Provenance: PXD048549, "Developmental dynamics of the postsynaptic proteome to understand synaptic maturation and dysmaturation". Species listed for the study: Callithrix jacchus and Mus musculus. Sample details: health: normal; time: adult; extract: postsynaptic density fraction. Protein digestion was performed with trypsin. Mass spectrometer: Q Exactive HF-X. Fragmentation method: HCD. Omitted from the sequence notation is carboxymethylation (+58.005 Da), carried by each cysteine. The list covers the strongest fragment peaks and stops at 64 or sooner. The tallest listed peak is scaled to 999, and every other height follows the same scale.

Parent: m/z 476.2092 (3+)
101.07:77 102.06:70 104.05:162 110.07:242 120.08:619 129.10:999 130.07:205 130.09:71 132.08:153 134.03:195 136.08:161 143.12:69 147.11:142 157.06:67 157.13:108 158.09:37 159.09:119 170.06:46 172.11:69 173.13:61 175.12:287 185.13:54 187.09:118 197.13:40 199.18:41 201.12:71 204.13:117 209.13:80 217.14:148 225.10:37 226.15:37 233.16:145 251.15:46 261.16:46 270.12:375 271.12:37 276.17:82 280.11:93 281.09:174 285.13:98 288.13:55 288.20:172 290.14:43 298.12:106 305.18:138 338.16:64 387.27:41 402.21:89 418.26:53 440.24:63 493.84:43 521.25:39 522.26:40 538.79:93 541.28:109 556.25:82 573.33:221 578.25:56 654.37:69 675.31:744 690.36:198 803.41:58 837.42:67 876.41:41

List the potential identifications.
EWCFKPCEIR
Conf.: near certain

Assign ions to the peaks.
175.12 y(1)+; 288.20 y(2)+; 209.13 y(3)++; 578.25 y(4)+; 675.31 y(5)+; 338.16 y(5)++; 803.41 y(6)+; 402.21 y(6)++; 556.25 y(8)++; 158.09 y(1)-NH3+; 298.12 b(2)-H2O+; 102.06 a(1)+; 288.13 a(2)+; 120.08 immonium F; 159.09 immonium W